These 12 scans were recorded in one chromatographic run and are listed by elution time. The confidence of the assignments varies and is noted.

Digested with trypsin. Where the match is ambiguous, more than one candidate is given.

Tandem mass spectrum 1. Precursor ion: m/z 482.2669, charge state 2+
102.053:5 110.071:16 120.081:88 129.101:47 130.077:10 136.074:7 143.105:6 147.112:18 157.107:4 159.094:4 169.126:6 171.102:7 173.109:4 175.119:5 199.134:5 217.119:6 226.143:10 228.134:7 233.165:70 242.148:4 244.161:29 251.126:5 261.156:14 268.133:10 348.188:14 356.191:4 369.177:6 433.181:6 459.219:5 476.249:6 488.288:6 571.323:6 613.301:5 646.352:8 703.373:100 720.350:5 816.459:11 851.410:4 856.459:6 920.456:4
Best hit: FIGGLQSNK [99%]
Modified residues: none
Error: +0.7 ppm
Annotated peaks: imm(F) = 120.081, y1 = 147.112, int(IGG) = 228.134, a2 = 233.165, int(LQ) = 242.148, b2 = 261.156, y3 = 348.188, int(GGLQ) = 356.191, y4-17 = 459.219, y4 = 476.249, b5 = 488.288, y5-18 = 571.323, y6 = 646.352, b7 = 703.373, y8 = 816.459

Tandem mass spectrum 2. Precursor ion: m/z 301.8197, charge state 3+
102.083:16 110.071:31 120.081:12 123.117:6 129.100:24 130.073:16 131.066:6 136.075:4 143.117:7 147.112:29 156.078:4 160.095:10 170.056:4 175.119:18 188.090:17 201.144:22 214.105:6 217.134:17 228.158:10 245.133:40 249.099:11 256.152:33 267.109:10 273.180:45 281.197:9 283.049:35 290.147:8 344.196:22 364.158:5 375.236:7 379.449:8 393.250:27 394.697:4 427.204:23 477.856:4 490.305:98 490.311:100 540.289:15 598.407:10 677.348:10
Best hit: PEHIHDR [85%]
Modified residues: none
Error: +1.6 ppm
Annotated peaks: imm(H) = 110.071, y1 = 175.119, y3(2+) = 214.105, y2 = 290.147, b3 = 364.158, y6-18(2+) = 394.697, y3 = 427.204, y4 = 540.289, y5 = 677.348

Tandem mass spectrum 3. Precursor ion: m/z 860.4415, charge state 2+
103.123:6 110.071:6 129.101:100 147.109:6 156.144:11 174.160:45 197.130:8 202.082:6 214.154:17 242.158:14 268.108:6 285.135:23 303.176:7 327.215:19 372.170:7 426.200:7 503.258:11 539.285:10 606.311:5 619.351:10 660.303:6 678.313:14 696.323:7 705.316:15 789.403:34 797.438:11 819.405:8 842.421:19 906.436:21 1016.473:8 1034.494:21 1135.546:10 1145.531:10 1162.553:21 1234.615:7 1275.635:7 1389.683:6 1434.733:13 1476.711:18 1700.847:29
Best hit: FHSLVEESLATTQEK via the M+1 peak [90%]
Modified residues: none
Annotated peaks: imm(H) = 110.071, y1-18 = 129.101, b2 = 285.135, b3 = 372.170, y5 = 606.311, y10 = 1135.546, y11 = 1234.615, y13 = 1434.733

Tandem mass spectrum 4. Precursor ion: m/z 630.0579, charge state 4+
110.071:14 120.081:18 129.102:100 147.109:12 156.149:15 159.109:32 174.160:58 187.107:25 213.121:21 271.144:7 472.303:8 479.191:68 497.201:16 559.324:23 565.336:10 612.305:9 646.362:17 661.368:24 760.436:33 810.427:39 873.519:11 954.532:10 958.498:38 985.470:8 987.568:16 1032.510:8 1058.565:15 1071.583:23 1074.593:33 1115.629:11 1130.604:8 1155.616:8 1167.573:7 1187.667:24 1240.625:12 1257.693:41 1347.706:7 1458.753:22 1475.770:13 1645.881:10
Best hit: ENTDPSNNGLQNAAHFLEPIHAK [60%]
Annotated peaks: imm(H) = 110.071, imm(F) = 120.081, y1-18 = 129.102, y1 = 147.109, y5 = 565.336, y8 = 954.532, y9-17 = 1074.593, y12 = 1347.706, y13-17 = 1458.753, y13 = 1475.770, y15 = 1645.881

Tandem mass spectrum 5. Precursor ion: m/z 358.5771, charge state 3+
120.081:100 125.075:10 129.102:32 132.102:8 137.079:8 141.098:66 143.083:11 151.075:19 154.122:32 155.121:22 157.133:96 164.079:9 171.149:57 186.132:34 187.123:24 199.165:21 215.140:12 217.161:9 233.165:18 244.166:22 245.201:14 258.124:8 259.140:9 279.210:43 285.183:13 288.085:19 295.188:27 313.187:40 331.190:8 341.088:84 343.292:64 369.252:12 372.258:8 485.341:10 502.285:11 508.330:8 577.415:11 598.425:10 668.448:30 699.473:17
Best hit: FLLTILKPK via the M+1 peak [90%]
Modified residues: none
Annotated peaks: imm(F) = 120.081, y1-18 = 129.102, a2 = 233.165, y2 = 244.166, y3 = 372.258, y4 = 485.341, y5 = 598.425, y6 = 699.473

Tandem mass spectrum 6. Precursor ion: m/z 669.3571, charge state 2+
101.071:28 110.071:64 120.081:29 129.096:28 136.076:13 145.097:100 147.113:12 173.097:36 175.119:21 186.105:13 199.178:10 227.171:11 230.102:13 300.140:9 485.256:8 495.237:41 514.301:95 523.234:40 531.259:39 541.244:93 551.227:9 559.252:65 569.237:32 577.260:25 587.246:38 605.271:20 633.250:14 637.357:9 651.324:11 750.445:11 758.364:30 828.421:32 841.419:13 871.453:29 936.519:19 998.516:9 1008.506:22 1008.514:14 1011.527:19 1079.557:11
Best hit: TATQWLIDYVK [60%]
Annotated peaks: imm(Q) = 101.071, imm(Y) = 136.076, a2 = 145.097, y1 = 147.113, y5 = 637.357, y6 = 750.445, y7 = 936.519

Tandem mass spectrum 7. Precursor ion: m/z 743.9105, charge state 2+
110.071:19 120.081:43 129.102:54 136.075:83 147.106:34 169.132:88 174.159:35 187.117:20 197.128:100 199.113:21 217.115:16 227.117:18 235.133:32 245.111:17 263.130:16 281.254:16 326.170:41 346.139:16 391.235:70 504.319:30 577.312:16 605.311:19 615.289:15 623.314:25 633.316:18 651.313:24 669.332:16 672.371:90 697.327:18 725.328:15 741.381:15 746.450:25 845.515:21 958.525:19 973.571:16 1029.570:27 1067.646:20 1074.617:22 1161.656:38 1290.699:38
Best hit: (+26)-VAESTQVLELPFK [80%]
Annotated peaks: imm(F) = 120.081, y1-18 = 129.102, a2 = 169.132, b2 = 197.128, b3 = 326.170, y3 = 391.235, y4 = 504.319, y12-18(2+) = 672.371, b7 = 741.381, y6 = 746.450, y7 = 845.515, y8 = 973.571, y9 = 1074.617, y10 = 1161.656, y11 = 1290.699

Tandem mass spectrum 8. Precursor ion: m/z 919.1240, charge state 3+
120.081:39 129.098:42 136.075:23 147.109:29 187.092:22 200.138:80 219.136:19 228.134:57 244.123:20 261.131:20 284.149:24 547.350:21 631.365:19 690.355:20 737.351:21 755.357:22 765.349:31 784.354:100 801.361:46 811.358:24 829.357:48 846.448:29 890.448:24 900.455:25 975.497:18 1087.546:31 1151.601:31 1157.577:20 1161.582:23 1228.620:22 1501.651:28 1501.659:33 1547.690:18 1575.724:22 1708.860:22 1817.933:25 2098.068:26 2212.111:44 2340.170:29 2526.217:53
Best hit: NLGEQN(deam)GFIAFTKDELEGVSEDVIK via the M+2 peak [85%]; or NLGEQ(deam)NGFIAFTKDELEGVSEDVIK via the M+2 peak [5%]
Modified residues: deamidation on N6
Annotated peaks (first sequence): imm(F) = 120.081, a2 = 200.138, b2 = 228.134, y6 = 690.355, y8 = 846.448, y16(2+) = 890.448, y9 = 975.497, y21-18(2+) = 1161.582, y15 = 1708.860, y20 = 2212.111, y21 = 2340.170, y23 = 2526.217

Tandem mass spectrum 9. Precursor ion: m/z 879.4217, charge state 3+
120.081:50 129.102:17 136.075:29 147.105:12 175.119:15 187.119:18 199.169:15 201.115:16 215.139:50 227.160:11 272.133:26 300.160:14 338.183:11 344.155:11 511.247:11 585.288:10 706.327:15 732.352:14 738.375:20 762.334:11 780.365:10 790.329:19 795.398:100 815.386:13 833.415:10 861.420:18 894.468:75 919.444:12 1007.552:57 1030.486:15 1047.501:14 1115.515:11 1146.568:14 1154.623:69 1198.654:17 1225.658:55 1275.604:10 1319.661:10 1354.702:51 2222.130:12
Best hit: ILQDYFGYDINFVQNVTDIDDK via the M+1 peak [45%]; or ILQDYFGYDIN(deam)FVQNVTDIDDK [15%]
Deamidation and a 13C precursor both add about 1 Da.
Annotated peaks (first sequence): imm(F) = 120.081, y1-18 = 129.102, imm(Y) = 136.075, y6 = 706.327, y8 = 919.444, y9-17 = 1030.486, y9 = 1047.501, b9 = 1115.515, y10 = 1146.568

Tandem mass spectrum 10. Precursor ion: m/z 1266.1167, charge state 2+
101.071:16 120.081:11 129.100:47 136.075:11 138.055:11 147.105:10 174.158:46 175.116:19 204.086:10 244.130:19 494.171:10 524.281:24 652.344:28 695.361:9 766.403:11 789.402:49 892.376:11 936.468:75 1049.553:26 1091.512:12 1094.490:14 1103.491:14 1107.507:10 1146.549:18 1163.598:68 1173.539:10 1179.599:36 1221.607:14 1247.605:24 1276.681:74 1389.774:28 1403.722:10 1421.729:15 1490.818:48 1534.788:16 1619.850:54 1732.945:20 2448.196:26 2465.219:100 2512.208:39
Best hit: MSQM(ox)ESSIETIINIFHQYSVR via the M+2 peak [80%]; or M(ox)SQMESSIETIINIFHQYSVR via the M+2 peak [20%]
The doubt is over which residue is modified.
Annotated peaks (first sequence): imm(Q) = 101.071, imm(F) = 120.081, imm(Y) = 136.075, y1 = 175.116, b4 = 494.171, y4 = 524.281, y5 = 652.344, y6 = 789.402, y7 = 936.468, y8 = 1049.553, y9-17 = 1146.549, y9 = 1163.598, y10 = 1276.681, y11 = 1389.774, y12 = 1490.818, y13 = 1619.850, y14 = 1732.945

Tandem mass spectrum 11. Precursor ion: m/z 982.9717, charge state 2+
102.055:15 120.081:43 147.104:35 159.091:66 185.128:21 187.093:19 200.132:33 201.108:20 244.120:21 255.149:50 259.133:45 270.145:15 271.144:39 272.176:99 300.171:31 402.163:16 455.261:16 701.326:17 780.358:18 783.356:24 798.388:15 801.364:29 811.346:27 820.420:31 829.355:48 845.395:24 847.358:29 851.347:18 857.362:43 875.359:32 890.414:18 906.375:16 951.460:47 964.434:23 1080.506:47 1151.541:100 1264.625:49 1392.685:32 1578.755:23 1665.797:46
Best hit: no peptide assigned

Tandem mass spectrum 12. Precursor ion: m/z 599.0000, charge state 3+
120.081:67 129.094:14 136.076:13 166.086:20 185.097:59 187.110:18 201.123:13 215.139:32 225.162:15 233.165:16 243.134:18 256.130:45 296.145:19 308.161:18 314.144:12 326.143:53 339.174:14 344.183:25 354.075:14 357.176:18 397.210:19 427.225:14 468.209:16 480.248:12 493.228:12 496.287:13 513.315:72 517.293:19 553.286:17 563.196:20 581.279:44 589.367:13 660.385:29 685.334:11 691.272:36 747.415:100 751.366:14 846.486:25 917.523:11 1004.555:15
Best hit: LFDLTSLSAVSFPQLR via the M+1 peak [90%]
Modified residues: none
Annotated peaks: imm(F) = 120.081, a2 = 233.165, y4-17 = 496.287, y4 = 513.315, y5 = 660.385, y6 = 747.415, y7 = 846.486, y8 = 917.523, y9 = 1004.555